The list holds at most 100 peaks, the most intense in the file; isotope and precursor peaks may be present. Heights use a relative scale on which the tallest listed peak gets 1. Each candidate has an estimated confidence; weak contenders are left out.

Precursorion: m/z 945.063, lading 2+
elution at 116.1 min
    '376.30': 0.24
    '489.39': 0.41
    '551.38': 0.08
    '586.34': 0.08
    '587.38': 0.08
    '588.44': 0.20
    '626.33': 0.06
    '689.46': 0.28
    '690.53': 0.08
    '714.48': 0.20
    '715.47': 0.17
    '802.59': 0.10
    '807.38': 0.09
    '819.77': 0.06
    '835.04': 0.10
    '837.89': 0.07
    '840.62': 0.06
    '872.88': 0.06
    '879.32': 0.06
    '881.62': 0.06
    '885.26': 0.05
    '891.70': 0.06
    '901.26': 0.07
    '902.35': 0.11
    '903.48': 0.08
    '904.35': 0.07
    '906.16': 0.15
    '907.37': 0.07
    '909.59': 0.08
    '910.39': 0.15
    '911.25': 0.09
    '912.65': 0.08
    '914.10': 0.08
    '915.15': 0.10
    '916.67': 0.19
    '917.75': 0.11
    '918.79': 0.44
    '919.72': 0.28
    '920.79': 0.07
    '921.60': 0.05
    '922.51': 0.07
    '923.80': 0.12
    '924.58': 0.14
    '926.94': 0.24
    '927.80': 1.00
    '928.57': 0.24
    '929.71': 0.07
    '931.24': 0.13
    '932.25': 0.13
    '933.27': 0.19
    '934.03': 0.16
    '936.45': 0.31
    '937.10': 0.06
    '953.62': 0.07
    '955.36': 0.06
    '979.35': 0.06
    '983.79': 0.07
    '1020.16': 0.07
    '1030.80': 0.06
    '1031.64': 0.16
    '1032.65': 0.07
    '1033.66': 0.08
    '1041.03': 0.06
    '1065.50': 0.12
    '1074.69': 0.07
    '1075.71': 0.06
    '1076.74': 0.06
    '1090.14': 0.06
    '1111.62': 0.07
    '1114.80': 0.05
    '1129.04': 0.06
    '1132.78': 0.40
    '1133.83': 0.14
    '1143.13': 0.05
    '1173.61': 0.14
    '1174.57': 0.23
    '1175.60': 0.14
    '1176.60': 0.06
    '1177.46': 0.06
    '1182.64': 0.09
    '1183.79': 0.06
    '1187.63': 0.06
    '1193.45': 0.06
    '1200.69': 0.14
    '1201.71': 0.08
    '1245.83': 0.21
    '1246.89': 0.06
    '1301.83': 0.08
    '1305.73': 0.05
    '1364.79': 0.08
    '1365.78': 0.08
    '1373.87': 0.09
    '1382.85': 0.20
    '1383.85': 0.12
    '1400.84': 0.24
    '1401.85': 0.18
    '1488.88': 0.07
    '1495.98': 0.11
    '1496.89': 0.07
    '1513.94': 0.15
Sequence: ITSLTQLTDNLTVLK[TMT6plex] 0.99
PTMs: a TMT 6/10/11-plex tag on K15
Monoisotopic mass: 1888.1084 Da
Intensity explained: 36%
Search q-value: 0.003
Species: Homo sapiens
Explained peaks: 376.30 y(1); 489.39 y(2); 588.44 y(3); 626.33 b(6)-H2O; 689.46 y(4); 690.53 y(4) M+1; 802.59 y(5); 840.62 b(8)-H2O; 916.67 y(6); 917.75 y(6) M+1; 936.45 prec-H2O²⁺; 1031.64 y(7); 1032.65 y(7) M+1; 1114.80 y(8)-H2O; 1132.78 y(8); 1133.83 y(8) M+1; 1182.64 b(11)-H2O; 1200.69 b(11); 1201.71 b(11) M+1; 1245.83 y(9); 1246.89 y(9) M+1; 1301.83 b(12); 1373.87 y(10); 1382.85 b(13)-H2O; 1383.85 b(13)-H2O M+1; 1400.84 b(13); 1401.85 b(13) M+1; 1513.94 b(14)

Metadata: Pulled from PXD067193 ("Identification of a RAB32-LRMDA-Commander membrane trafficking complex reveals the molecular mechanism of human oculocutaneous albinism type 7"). Biological source: Homo sapiens. The study identifies LRMDA as a Commander (Retriever) binding protein that links Commander to RAB32, and tests its role in melanosome biogenesis and oculocutaneous albinism type 7. GFP-trap interactomes of GFP-LRMDA (wild type and point mutants) versus GFP in RPE1-hTERT cells, and of GFP-VPS26C in MNT1 melanocytes, were quantified with TMT multiplexed proteomics. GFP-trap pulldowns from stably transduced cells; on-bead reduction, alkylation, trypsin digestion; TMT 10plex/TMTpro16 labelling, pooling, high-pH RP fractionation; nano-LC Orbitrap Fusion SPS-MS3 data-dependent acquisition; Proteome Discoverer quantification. Experimental condition: material: GFP-trap pulldown from cultured cells; treatment: GFP-trap pull-down; method: TMT 10plex, high-pH fractionated, SPS-MS3, Proteome Discoverer result file. The sample was digested using trypsin. Dissociation method: CID. Low-resolution MS/MS; allow 0.5 m/z on fragment masses.